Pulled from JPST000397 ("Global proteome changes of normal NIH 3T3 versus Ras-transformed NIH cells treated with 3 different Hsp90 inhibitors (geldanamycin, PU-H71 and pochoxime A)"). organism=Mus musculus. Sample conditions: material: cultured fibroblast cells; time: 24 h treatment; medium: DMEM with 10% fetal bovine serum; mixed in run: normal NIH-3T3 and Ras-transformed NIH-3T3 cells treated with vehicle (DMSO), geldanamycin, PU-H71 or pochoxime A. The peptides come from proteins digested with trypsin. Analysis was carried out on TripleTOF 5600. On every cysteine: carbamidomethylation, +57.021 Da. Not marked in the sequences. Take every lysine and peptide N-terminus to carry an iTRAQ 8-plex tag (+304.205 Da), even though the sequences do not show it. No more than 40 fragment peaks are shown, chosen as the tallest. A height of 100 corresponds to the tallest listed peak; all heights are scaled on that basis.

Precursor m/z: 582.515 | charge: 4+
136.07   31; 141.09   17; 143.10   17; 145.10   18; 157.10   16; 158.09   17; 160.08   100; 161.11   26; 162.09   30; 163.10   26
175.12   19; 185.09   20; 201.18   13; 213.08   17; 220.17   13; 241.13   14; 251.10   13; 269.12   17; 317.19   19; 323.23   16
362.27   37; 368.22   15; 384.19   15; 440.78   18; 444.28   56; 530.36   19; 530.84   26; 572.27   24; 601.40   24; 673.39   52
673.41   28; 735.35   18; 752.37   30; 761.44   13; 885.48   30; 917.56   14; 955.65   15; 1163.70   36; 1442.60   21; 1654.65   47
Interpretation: RPDPDSDEDEDYERER - 90%
Modified residues: only the fixed ones
Calculated mass: 2326.0252 Da
Bonds covered: 4 of 15
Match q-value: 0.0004
Protein match: Splicing factor 45 (Rbm17, Q8JZX4)
Measured neutral mass: 2326.031 Da
Peaks accounted for: 175.12 is y1 | 752.37 is y5 | 1654.65 is y13 | 673.39 is b3 | 885.48 is b5 | 572.27 is y4-NH3 | 735.35 is y5-NH3 | 136.07 is immonium Y